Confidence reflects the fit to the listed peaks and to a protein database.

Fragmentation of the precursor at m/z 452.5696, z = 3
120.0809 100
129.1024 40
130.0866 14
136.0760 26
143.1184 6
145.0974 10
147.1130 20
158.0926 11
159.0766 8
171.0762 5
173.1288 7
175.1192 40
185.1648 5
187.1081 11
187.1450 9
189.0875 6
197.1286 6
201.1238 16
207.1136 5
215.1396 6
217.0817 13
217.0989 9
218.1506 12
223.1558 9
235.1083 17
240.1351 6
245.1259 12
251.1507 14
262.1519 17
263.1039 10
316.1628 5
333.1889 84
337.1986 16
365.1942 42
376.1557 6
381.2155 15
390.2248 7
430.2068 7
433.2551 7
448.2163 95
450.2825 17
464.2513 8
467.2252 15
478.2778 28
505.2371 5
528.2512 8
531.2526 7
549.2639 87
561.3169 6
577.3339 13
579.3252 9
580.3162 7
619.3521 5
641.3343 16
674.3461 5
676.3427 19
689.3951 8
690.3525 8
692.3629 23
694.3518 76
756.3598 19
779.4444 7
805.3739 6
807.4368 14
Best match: GGLHITDITN[Deamidated]ASR [0.99]
Calculated monoisotopic mass: 1354.6841 Da
Mass error: +2.1 ppm
Bond coverage: 9 of 12
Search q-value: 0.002
Observed mass: 1354.687 Da
Annotation:
120.0809 100 none
129.1024 40 none
130.0866 14 none
136.0760 26 none
143.1184 6 none
145.0974 10 none
147.1130 20 none
158.0926 11 y1-NH3
159.0766 8 int. AS
171.0762 5 none
173.1288 7 none
175.1192 40 y1
185.1648 5 none
187.1081 11 none
187.1450 9 int. IT-CO
189.0875 6 int. TD-CO
197.1286 6 int. IT-H2O
201.1238 16 none
207.1136 5 none
215.1396 6 int. IT
217.0817 13 int. TD
217.0989 9 none
218.1506 12 none
223.1558 9 int. LH-CO
235.1083 17 none
240.1351 6 none
245.1259 12 y2-NH3
251.1507 14 int. LH
262.1519 17 y2
263.1039 10 none
316.1628 5 y3-NH3
333.1889 84 y3
337.1986 16 a4
365.1942 42 b4
376.1557 6 none
381.2155 15 none
390.2248 7 none
430.2068 7 y4-H2O
433.2551 7 none
448.2163 95 y4
450.2825 17 a5
464.2513 8 none
467.2252 15 int. HITD
478.2778 28 b5
505.2371 5 none
528.2512 8 none
531.2526 7 y5-H2O
549.2639 87 y5
561.3169 6 b6-H2O
577.3339 13 none
579.3252 9 b6
580.3162 7 none
619.3521 5 none
641.3343 16 none
674.3461 5 none
676.3427 19 b7-H2O
689.3951 8 none
690.3525 8 none
692.3629 23 none
694.3518 76 b7
756.3598 19 none
779.4444 7 a8
805.3739 6 none
807.4368 14 b8

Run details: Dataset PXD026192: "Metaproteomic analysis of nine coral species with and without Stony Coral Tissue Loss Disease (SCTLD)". Sample conditions: organism: Pseudodiploria clivosa; material: coral nubbin (tissue with skeleton). Proteins were proteolysed with trypsin. The mass spectrometer was Orbitrap Fusion Lumos.